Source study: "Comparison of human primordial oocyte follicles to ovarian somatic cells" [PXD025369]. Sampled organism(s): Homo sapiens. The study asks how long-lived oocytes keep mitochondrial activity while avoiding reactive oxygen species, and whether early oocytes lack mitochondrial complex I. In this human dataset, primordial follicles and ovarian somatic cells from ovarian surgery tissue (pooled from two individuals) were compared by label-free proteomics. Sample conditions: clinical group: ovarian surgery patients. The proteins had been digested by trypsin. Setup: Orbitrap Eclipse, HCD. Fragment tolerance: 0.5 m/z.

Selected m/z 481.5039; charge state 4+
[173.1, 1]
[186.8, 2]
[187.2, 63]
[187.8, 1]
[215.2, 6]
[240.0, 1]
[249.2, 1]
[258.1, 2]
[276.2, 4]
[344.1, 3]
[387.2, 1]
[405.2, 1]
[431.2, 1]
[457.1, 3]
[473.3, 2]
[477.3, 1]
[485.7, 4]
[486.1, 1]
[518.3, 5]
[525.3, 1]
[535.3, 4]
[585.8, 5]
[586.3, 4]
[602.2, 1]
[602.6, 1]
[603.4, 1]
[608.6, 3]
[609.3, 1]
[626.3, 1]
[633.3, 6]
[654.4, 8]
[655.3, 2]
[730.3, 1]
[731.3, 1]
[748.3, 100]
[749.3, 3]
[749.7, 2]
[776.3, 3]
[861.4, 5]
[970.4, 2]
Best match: VLRGVEVTVGHEQEEGGK
Certainty: very strong, 99%
Modified residues: none | Chemical formula: C81H135N25O29 | Monoisotopic mass: 1921.9858 Da | Precursor error: +0.4 ppm | Intensity explained: 36% | Bond coverage: 6 of 17 | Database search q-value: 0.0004 | Taxon: Homo sapiens | Residues whose order the peaks leave open: V1-E6, E12-K18
Labelled peaks: 187.2 = y2-17 | 457.1 = y8^2+ | 485.7 = y9^2+ | 535.3 = y10^2+ | 585.8 = y11^2+ | 654.4 = b6 | 655.3 = b6 M+1 | 776.3 = y7 | 970.4 = y9